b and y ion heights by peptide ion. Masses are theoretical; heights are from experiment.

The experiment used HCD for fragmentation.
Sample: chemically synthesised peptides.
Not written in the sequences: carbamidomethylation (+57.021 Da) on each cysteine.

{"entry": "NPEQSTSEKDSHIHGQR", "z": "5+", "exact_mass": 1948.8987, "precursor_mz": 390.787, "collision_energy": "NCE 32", "mz": [949.460, 834.433, 697.842, 647.318, 610.342, 603.802, 539.281, 497.258, 494.575, 475.234, 469.204, 465.564, 431.881, 417.720, 402.871, 374.204, 360.199, 359.856, 341.146, 305.675, 303.178, 278.816, 249.805, 249.133, 212.103, 175.119], "relInt": [7, 6, 3, 15, 27, 8, 39, 100, 4, 42, 3, 21, 52, 39, 7, 19, 82, 7, 9, 20, 6, 49, 13, 55, 15, 18], "ann": ["y8", "y7", "y12++", "y11++", "y5", "y10++", "y9++", "y4", "y13+++", "y8++", "b4", "y12+++", "y11+++", "y7++", "y10+++", "y6++", "y3", "y9+++", "b3", "y5++", "y2", "y7+++", "y6+++", "y4++", "b2", "y1"]}

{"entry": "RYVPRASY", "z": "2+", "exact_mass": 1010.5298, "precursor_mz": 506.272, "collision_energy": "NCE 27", "mz": [855.436, 692.373, 593.304, 419.240, 415.735, 372.219, 336.701, 320.172, 269.113, 182.081], "relInt": [20, 8, 6, 12, 13, 5, 16, 9, 15, 100], "ann": ["y7", "y6", "y5", "b3", "b7++", "b6++", "b5++", "b2", "y2", "y1"]}

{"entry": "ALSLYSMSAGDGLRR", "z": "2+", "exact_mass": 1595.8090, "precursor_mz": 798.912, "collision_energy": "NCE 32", "mz": [1422.705, 1096.498, 1049.516, 706.851, 663.335, 606.793, 548.308, 525.261, 501.326, 385.245, 272.160, 185.128, 175.119], "relInt": [20, 10, 20, 40, 20, 20, 10, 10, 100, 10, 40, 20, 50], "ann": ["b14", "b11", "y10", "y13++", "y12++", "y11++", "b5", "y10++", "y4", "b4", "b3", "b2", "y1"]}

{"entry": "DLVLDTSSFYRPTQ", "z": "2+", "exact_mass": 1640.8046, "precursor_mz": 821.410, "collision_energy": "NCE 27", "mz": [1495.743, 1413.701, 1314.632, 1297.642, 1201.548, 1141.541, 1086.521, 985.474, 978.478, 898.442, 811.410, 744.377, 707.354, 664.341, 657.820, 657.345, 649.325, 556.298, 501.278, 441.271, 345.177, 328.187, 248.124, 229.118, 147.076], "relInt": [2, 4, 43, 23, 55, 1, 34, 35, 1, 35, 23, 2, 3, 31, 4, 10, 4, 6, 31, 13, 34, 100, 4, 97, 9], "ann": ["b13", "y12", "y11", "b11", "y10", "b10", "y9", "y8", "b9", "y7", "y6", "b7", "y12++", "y5", "y11++", "b6", "b11++", "b5", "y4", "b4", "y3", "b3", "y2", "b2", "y1"]}

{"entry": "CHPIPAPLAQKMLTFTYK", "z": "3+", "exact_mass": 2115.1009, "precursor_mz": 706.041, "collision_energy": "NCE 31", "mz": [1608.882, 1440.792, 1230.655, 1159.618, 1085.556, 1031.559, 985.505, 957.497, 910.013, 903.464, 886.460, 804.945, 772.424, 756.418, 720.900, 676.324, 659.340, 615.831, 558.292, 516.283, 508.234, 443.734, 411.224, 395.150, 387.192, 338.665, 310.176, 298.097, 147.113], "relInt": [3, 8, 7, 6, 6, 12, 1, 5, 18, 20, 11, 62, 16, 5, 37, 25, 9, 4, 7, 3, 13, 3, 8, 4, 12, 1, 10, 100, 9], "ann": ["y14", "y12", "y10", "y9", "b10", "y8", "b17++", "b9", "y16++", "y7", "b8", "y14++", "y6", "y13++", "y12++", "b6", "y5", "y10++", "y4", "y8++", "b4", "b8++", "y3", "b3", "b7++", "b6++", "y2", "b2", "y1"]}

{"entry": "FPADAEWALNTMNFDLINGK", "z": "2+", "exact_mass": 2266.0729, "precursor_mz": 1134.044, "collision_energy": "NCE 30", "mz": [1636.815, 1450.736, 1379.699, 1266.615, 1152.572, 1051.524, 1001.473, 920.484, 888.389, 817.352, 806.441, 659.372, 631.272, 544.345, 502.230, 431.261, 431.193, 318.177, 316.166, 245.128, 204.134, 147.113], "relInt": [17, 37, 34, 36, 25, 20, 24, 34, 32, 24, 25, 30, 48, 30, 19, 31, 40, 100, 13, 28, 32, 4], "ann": ["y14", "y13", "y12", "y11", "y10", "y9", "b9", "y8", "b8", "b7", "y7", "y6", "b6", "y5", "b5", "y4", "b4", "y3", "b3", "b2", "y2", "y1"]}

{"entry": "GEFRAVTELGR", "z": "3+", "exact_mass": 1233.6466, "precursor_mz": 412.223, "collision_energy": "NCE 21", "mz": [890.437, 761.394, 745.420, 674.383, 660.346, 589.320, 575.315, 561.278, 524.799, 490.241, 474.267, 451.264, 445.722, 381.201, 345.224, 330.677, 288.161, 232.140, 187.071, 175.119, 173.116], "relInt": [9, 7, 2, 2, 26, 2, 56, 10, 100, 4, 32, 4, 3, 6, 35, 7, 15, 20, 16, 2, 2], "ann": ["b8", "b7", "y7", "y6", "b6", "y10++", "y5", "b5", "y9++", "b4", "y4", "y8++", "b8++", "b7++", "y3", "b6++", "y5++", "y2", "b2", "y1", "y3++"]}

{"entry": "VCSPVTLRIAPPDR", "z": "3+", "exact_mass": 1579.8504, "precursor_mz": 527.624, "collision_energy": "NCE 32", "mz": [741.398, 668.373, 661.383, 617.867, 569.341, 555.289, 519.806, 484.251, 347.138, 260.106, 175.119], "relInt": [42, 2, 100, 47, 5, 2, 6, 5, 2, 12, 12], "ann": ["y13++", "y6", "y12++", "y11++", "y10++", "y5", "y9++", "y4", "b3", "b2", "y1"]}

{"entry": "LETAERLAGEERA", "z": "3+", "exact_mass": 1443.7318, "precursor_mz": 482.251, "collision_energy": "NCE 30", "mz": [813.446, 745.384, 700.362, 678.349, 666.331, 632.300, 601.810, 600.299, 561.263, 551.286, 515.767, 504.241, 451.246, 415.219, 407.227, 375.199, 350.685, 344.182, 316.654, 281.135, 246.156, 243.134], "relInt": [5, 18, 19, 12, 19, 42, 52, 2, 100, 6, 71, 10, 50, 1, 2, 100, 8, 2, 1, 2, 25, 31], "ann": ["b7", "y7", "b6", "b12++", "y12++", "y6", "y11++", "b11++", "y5", "y10++", "y9++", "y4", "y8++", "b4", "b7++", "y3", "b6++", "b3", "y6++", "y5++", "y2", "b2"]}

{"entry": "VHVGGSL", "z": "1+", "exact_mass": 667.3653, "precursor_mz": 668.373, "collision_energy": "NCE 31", "mz": [569.304, 537.278, 450.246, 432.245, 393.224, 336.203, 333.177, 276.155, 237.135, 219.134], "relInt": [22, 6, 7, 14, 6, 53, 2, 3, 100, 2], "ann": ["y6", "b6", "b5", "y5", "b4", "b3", "y4", "y3", "b2", "y2"]}

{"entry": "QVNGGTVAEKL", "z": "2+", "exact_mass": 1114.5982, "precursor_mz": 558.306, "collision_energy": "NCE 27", "mz": [987.547, 888.479, 856.416, 774.436, 727.373, 717.414, 660.393, 656.336, 559.345, 492.759, 460.277, 444.743, 389.239, 342.177, 260.197, 228.134, 132.102], "relInt": [8, 100, 4, 43, 3, 17, 12, 2, 18, 13, 44, 6, 17, 4, 37, 29, 9], "ann": ["y10", "y9", "b9", "y8", "b8", "y7", "y6", "b7", "y5", "b10++", "y4", "y9++", "y3", "b3", "y2", "b2", "y1"]}

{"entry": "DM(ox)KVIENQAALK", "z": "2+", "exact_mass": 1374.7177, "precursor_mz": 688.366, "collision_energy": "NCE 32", "mz": [1229.620, 1116.535, 1113.663, 1045.498, 985.568, 974.461, 886.499, 846.403, 773.415, 732.360, 644.373, 630.853, 603.317, 557.335, 530.330, 523.253, 490.233, 487.734, 423.705, 402.271, 391.165, 331.234, 263.070, 260.197, 147.113], "relInt": [1, 3, 17, 1, 55, 1, 100, 1, 41, 2, 21, 20, 9, 32, 5, 5, 30, 9, 1, 12, 19, 15, 35, 20, 18], "ann": ["b11", "b10", "y10", "b9", "y9", "b8", "y8", "b7", "y7", "b6", "y6", "y11++", "b5", "y10++", "y5", "b9++", "b4", "b8++", "b7++", "y4", "b3", "y3", "b2", "y2", "y1"]}